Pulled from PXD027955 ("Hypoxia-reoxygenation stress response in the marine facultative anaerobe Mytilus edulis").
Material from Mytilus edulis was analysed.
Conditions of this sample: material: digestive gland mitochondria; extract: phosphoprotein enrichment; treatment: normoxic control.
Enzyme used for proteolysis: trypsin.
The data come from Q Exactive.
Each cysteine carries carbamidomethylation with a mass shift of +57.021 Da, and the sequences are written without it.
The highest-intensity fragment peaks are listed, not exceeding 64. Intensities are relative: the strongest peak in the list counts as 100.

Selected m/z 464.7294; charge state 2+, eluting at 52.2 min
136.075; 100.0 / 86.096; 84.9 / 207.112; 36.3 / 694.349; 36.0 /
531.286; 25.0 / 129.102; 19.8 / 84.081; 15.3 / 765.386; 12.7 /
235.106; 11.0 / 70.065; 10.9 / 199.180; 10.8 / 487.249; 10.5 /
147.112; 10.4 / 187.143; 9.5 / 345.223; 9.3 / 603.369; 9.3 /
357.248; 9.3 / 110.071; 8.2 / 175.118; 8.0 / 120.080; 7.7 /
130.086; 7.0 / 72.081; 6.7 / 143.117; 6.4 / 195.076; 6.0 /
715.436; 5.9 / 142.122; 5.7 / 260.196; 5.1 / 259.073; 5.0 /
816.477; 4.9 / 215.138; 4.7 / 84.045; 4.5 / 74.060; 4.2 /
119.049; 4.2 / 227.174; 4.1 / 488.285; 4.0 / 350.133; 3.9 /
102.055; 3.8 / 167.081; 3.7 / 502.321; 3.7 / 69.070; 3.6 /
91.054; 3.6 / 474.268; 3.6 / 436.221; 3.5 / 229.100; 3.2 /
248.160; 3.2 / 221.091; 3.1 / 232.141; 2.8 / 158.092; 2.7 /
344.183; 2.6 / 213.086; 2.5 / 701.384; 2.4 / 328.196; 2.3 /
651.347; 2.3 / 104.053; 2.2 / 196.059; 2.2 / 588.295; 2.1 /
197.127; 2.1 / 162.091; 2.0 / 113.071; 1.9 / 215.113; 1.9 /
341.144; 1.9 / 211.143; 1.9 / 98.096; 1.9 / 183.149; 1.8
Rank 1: YAYGELGR 0.99
Modified residues: none
Molecular formula: C42H61N11O13
Monoisotopic mass: 927.4450 Da
Cleavages seen: 7 of 7
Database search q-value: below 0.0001
Protein match: peptidylprolyl isomerase (MEDL_14787, A0A8S3QSY8)
Protein positions: 323-330
Precursor neutral mass: 927.444 Da
Order taken from the database: none
Marked peaks:
136.075; 100.0 "imm(Y)" / 86.096; 84.9 "imm(L/I)" / 207.112; 36.3 "a2" / 694.349; 36.0 "y6" /
531.286; 25.0 "y5" / 129.102; 19.8 "none" / 84.081; 15.3 "none" / 765.386; 12.7 "y7" /
235.106; 11.0 "b2" / 70.065; 10.9 "none" / 199.180; 10.8 "none" / 487.249; 10.5 "none" /
147.112; 10.4 "none" / 187.143; 9.5 "none" / 345.223; 9.3 "y3" / 603.369; 9.3 "none" /
357.248; 9.3 "none" / 110.071; 8.2 "none" / 175.118; 8.0 "y1" / 120.080; 7.7 "none" /
130.086; 7.0 "none" / 72.081; 6.7 "none" / 143.117; 6.4 "none" / 195.076; 6.0 "none" /
715.436; 5.9 "none" / 142.122; 5.7 "none" / 260.196; 5.1 "none" / 259.073; 5.0 "none" /
816.477; 4.9 "none" / 215.138; 4.7 "none" / 84.045; 4.5 "imm(E-H2O)" / 74.060; 4.2 "none" /
119.049; 4.2 "none" / 227.174; 4.1 "none" / 488.285; 4.0 "none" / 350.133; 3.9 "internal YGE" /
102.055; 3.8 "imm(E)" / 167.081; 3.7 "none" / 502.321; 3.7 "none" / 69.070; 3.6 "none" /
91.054; 3.6 "none" / 474.268; 3.6 "y4" / 436.221; 3.5 "none" / 229.100; 3.2 "none" /
248.160; 3.2 "none" / 221.091; 3.1 "internal YG" / 232.141; 2.8 "y2" / 158.092; 2.7 "y1-NH3" /
344.183; 2.6 "none" / 213.086; 2.5 "none" / 701.384; 2.4 "none" / 328.196; 2.3 "y3-NH3" /
651.347; 2.3 "none" / 104.053; 2.2 "none" / 196.059; 2.2 "none" / 588.295; 2.1 "none" /
197.127; 2.1 "none" / 162.091; 2.0 "none" / 113.071; 1.9 "none" / 215.113; 1.9 "y2-NH3" /
341.144; 1.9 "none" / 211.143; 1.9 "none" / 98.096; 1.9 "none" / 183.149; 1.8 "none"